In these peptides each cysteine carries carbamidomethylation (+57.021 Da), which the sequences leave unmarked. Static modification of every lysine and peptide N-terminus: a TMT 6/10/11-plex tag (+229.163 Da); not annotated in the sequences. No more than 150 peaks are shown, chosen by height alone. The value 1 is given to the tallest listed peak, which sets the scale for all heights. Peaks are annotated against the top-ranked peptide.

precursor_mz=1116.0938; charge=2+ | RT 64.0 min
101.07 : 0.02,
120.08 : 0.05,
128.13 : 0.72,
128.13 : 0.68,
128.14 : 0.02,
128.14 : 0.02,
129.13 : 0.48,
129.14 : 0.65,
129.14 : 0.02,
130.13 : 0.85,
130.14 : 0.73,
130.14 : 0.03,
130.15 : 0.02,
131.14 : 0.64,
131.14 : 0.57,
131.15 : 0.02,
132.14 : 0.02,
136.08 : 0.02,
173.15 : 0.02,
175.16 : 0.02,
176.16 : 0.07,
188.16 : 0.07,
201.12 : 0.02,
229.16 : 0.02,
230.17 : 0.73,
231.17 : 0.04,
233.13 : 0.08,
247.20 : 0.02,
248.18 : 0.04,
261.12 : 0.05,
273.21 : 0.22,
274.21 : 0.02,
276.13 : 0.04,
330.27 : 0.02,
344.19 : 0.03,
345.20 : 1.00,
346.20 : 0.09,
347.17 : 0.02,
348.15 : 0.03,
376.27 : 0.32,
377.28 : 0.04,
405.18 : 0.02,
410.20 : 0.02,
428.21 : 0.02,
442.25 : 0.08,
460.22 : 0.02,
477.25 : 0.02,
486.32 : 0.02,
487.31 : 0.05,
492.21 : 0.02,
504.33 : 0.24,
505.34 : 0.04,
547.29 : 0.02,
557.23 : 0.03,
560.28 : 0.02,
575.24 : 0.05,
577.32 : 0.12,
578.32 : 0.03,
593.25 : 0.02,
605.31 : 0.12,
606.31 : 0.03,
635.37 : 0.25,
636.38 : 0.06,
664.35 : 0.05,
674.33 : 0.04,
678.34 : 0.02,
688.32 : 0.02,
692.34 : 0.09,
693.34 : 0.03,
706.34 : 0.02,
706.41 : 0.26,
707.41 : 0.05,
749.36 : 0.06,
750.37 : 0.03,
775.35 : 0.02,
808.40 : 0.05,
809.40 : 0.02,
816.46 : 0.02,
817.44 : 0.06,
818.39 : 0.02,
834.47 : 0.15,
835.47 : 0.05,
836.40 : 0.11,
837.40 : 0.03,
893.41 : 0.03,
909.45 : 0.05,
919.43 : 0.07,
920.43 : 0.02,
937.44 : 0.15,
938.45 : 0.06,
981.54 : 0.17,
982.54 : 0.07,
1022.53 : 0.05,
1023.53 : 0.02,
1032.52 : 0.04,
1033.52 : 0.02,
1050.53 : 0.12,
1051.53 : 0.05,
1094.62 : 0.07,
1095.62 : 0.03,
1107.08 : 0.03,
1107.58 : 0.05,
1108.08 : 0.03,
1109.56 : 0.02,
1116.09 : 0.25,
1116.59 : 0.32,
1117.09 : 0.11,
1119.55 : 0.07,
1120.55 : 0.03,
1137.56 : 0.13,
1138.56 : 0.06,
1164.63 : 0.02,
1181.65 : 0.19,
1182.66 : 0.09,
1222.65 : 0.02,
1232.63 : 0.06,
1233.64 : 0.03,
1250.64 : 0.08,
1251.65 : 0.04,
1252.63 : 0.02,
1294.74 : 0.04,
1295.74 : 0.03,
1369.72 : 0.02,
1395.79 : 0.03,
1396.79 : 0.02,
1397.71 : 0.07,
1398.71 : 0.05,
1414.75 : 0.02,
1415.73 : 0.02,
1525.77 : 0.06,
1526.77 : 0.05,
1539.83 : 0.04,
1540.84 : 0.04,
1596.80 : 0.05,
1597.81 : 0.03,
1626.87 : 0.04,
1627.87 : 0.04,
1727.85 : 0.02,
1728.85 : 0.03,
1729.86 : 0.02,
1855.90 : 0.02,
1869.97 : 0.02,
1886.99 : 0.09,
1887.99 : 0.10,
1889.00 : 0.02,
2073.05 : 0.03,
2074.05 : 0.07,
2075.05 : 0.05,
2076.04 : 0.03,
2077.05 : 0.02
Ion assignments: y1 376.27, y2 504.33, y3 635.37, y4 706.41, y5 834.47, y6 981.54, y7 1094.62, y8 1181.65, y9 1294.74, y10 1395.79, y12 1539.83, y13 1626.87, y15 1886.99, b1 345.20, b2 442.25, b3 605.31, b4 692.34, b5 749.36, b6 836.40, b7 937.44, b8 1050.53, b9 1137.56, b10 1250.64, b11 1397.71, b12 1525.77, b13 1596.80, b14 1727.85, b15 1855.90, y2-H2O 486.32, y2-NH3 487.31, y5-NH3 817.44, y8-NH3 1164.63, y15-NH3 1869.97, b4-H2O 674.33, b6-H2O 818.39, b7-H2O 919.43, b8-H2O 1032.52, b9-H2O 1119.55, b10-H2O 1232.63, a3 577.32, a4 664.35, a6 808.40, a7 909.45, a8 1022.53, a9 1109.56, a10 1222.65, a11 1369.72, precursor-H2O(2+) 1107.08, precursor-NH3(2+) 1107.58, precursor(2+) 1116.09, IS internal 201.12, PY-CO internal 233.13, PY internal 261.12, FQ internal 276.13, FQA internal 347.17, PYS internal 348.15, PYSG internal 405.18, PYSGS internal 492.21, PYSGST internal 593.25, imm Q 101.07, imm F 120.08, imm Y 136.08, intact tag 230.17, tag reporter 128.13, tag reporter 128.13, tag reporter 128.14, tag reporter 128.14, tag reporter 129.13, tag reporter 129.14, tag reporter 129.14, tag reporter 130.13, tag reporter 130.14, tag reporter 130.14, tag reporter 130.15, tag reporter 131.14, tag reporter 131.14, tag reporter 131.15, tag reporter 13C 132.14, intact tag 13C 231.17, b1 13C 346.20, y1 13C 377.28, y2 13C 505.34, a3 13C 578.32, b3 13C 606.31, y3 13C 636.38, b4 13C 693.34, y4 13C 707.41, b5 13C 750.37, a6 13C 809.40, y5 13C 835.47, b6 13C 837.40, b7-H2O 13C 920.43, b7 13C 938.45, y6 13C 982.54, a8 13C 1023.53, b8-H2O 13C 1033.52, b8 13C 1051.53, y7 13C 1095.62, precursor-NH3(2+) 13C 1108.08, precursor(2+) 13C 1116.59, precursor(2+) 13C2 1117.09, b9-H2O 13C 1120.55, b9 13C 1138.56, y8 13C 1182.66, b10-H2O 13C 1233.64, b10 13C 1251.65, y9 13C 1295.74, y10 13C 1396.79, b11 13C 1398.71, b12 13C 1526.77, y12 13C 1540.84, b13 13C 1597.81, y13 13C 1627.87, b14 13C 1728.85, b14 13C2 1729.86, y15 13C 1887.99, y15 13C2 1889.00
Sequences that fit:
1) DPYSGSTISLFQAMQK	99%
Modified residues: only the fixed ones
Theoretical neutral mass: 2230.1710 Da
Backbone bonds with an ion: 15 of 15
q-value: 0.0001
Protein: Plectin (PLEC, Q15149)
Residues the ladder does not order: none

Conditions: Organism of origin: Homo sapiens. Experimental condition: strain: A549; material: cells; time: 3 days after transfection; medium: DMEM with 10% fetal calf serum; mixed conditions: siControl and siKMT9alpha knock-down, 4 replicates each. Digestion was done with trypsin. Instrument and fragmentation method: Q Exactive, HCD.